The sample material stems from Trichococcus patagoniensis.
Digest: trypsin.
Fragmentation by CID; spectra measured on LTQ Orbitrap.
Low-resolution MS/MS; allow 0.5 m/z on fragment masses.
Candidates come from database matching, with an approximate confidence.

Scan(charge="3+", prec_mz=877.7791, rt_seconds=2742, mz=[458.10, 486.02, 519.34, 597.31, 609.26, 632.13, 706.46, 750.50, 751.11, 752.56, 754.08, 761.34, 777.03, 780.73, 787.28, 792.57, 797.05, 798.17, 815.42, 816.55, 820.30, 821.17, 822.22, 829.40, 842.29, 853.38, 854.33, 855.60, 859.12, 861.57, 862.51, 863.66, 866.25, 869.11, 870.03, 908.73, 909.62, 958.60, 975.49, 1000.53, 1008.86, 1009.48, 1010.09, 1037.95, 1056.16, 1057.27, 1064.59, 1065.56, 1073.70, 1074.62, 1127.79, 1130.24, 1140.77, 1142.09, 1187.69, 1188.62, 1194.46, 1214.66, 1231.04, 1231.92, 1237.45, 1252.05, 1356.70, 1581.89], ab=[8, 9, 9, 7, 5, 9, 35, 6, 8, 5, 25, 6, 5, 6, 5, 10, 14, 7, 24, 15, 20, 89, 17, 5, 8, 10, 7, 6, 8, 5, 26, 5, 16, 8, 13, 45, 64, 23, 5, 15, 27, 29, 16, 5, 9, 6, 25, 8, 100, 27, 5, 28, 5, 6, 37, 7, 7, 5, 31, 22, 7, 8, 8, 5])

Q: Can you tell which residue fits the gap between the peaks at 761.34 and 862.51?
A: The separation is 101.17, consistent with threonine (T) at residue mass 101.05.

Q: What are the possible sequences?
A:
1. GLSDIETVWMSHGDKITEIPAGFK (prob. 99%)

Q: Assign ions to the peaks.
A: 486.02: b(5), 519.34: y(5), 597.31: b(6)-18, 632.13: y(6), 706.46: y(13)(2+), 750.50: y(14)(2+), 754.08: y(20)(3+), 761.34: y(7), 815.42: b(8), 816.55: b(8) 13C, 820.30: b(15)-18(2+) or b(15)-17(2+), 821.17: y(22)(3+), 862.51: y(8), 863.66: y(8) 13C, 908.73: y(16)(2+), 958.60: y(17)(2+) or y(9)-17, 975.49: y(9), 1009.48: y(18)(2+), 1064.59: y(19)-18(2+), 1073.70: y(19)(2+), 1130.24: y(20)(2+), 1187.69: y(21)(2+), 1231.04: y(22)(2+), 1356.70: b(12)

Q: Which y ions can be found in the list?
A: y5, y6, y7, y8, y9, y13, y14, y16, y18, y19, y20, y21 and y22.